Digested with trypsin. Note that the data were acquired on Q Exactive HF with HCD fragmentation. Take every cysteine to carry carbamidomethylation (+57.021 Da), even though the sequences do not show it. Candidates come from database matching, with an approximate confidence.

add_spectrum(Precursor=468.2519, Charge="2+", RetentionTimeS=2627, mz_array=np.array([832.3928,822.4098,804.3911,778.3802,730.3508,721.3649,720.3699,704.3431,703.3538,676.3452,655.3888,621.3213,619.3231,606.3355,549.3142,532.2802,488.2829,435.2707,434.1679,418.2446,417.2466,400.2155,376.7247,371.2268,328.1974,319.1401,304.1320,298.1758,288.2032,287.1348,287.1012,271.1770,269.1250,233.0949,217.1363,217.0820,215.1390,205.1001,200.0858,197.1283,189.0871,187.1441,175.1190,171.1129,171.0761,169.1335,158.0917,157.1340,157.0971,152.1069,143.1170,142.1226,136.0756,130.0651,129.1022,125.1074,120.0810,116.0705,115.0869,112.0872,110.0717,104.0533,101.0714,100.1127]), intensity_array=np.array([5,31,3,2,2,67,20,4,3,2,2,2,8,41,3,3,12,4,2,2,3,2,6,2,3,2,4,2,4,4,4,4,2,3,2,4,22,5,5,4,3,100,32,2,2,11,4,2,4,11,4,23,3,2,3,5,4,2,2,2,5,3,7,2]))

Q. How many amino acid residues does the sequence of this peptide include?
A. Length: 8 residues.

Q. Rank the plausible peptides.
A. LTDGNFLR
P(correct): 0.99

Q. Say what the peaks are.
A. R-17 immonium at 112.0872, F immonium at 120.0810, y1-17 at 158.0917, y1 at 175.1190, a2 at 187.1441, internal TD-28 at 189.0871, b2-18 at 197.1283, b2 at 215.1390, internal TD at 217.0820, y2-17 at 271.1770, internal DGN at 287.1012, y2 at 288.2032, internal GNF at 319.1401, y3-17 at 418.2446, internal DGNF at 434.1679, y3 at 435.2707, y4 at 549.3142, y5 at 606.3355, y6-18 at 703.3538, y6-17 at 704.3431, y6 at 721.3649, y7 at 822.4098

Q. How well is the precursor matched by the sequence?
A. Error +2.2 ppm vs. calculated m/z 468.2509.